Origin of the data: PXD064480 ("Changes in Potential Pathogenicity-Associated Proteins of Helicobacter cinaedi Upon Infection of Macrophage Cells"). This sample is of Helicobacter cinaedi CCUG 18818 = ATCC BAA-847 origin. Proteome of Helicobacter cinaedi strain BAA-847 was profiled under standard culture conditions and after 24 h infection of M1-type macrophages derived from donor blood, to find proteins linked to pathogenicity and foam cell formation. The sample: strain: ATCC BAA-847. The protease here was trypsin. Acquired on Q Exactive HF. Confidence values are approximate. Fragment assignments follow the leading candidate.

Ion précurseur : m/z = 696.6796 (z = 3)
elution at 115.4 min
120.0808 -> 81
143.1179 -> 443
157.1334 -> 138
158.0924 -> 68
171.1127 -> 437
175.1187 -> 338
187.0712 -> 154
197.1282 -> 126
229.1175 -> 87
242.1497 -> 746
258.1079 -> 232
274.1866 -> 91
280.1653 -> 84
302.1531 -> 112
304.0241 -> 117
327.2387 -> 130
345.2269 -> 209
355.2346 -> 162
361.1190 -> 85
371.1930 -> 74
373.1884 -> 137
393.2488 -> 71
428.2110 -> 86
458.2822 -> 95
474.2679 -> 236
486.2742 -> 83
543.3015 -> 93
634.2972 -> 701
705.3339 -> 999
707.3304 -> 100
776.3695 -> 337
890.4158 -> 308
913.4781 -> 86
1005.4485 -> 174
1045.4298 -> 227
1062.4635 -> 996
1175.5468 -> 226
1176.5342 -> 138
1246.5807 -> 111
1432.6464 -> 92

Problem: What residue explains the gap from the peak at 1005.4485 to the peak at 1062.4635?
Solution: Gap 57.0150: glycine (G), residue mass 57.0215.

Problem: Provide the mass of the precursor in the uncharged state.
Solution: Taking the proton mass 1.00728 off the m/z and then multiplying by 3 gives 2087.017 Da.

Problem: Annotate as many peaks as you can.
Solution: [(175.1187, "y(1)+"), (274.1866, "y(2)+"), (345.2269, "y(3)+"), (474.2679, "y(4)+"), (634.2972, "y(5)+"), (705.3339, "y(6)+"), (776.3695, "y(7)+"), (890.4158, "y(8)+"), (1005.4485, "y(9)+"), (1062.4635, "y(10)+"), (1175.5468, "y(11)+"), (1246.5807, "y(12)+"), (1432.6464, "y(14)+"), (171.1127, "b(2)+"), (242.1497, "b(3)+"), (355.2346, "b(4)+"), (486.2742, "b(5)+"), (543.3015, "b(6)+"), (913.4781, "b(10)+"), (158.0924, "y(1)-NH3+"), (1045.4298, "y(10)-NH3+"), (143.1179, "a(2)+"), (327.2387, "a(4)+"), (458.2822, "a(5)+"), (187.0712, "int(GE)"), (258.1079, "int(GEA)"), (302.1531, "int(LMG)"), (361.1190, "int(AC(cam)E)"), (371.1930, "int(IGEA)"), (373.1884, "int(ALMG)")]

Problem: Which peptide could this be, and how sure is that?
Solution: GLALMGIGEAIGDNAAC(cam)EAVR
ID confidence: 0.99

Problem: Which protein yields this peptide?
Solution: Cell division protein FtsZ (ftsZ, A0AAI8QHS6), residues 229 to 249.

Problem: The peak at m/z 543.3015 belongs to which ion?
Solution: m/z 543.3015 is assigned as b(6)+, that is, the first 6 residues (GLALMG), charge 1+.

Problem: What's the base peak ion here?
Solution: m/z 705.3339 is labelled y(6)+, which refers to the last 6 residues (ACEAVR), charge 1+.